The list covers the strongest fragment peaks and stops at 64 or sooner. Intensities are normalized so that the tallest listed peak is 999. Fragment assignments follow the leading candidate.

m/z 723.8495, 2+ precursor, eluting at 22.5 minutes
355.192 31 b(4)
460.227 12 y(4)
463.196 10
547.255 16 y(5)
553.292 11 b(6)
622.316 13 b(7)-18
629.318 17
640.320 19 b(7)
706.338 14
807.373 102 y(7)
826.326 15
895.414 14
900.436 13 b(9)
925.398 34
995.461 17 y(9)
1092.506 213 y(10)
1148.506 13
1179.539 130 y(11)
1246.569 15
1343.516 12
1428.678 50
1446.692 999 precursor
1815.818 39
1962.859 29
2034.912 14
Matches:
- GPLSPTSPYSPGMR - confident
Precursor mass error: -8.9 ppm | Share of listed intensity explained: 85% | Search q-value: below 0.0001 | From protein: Knr4/Smi1-like domain-containing protein (PDIGIT_LOCUS6396, A0A9W4UFH8) | Neutral mass: 1445.684 Da

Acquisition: Organism of origin: Periconia digitata. Experimental condition: strain: Y3 (CNCM I-4278); material: mycelium. Digestion of the proteins employed trypsin. These spectra were measured on timsTOF Pro.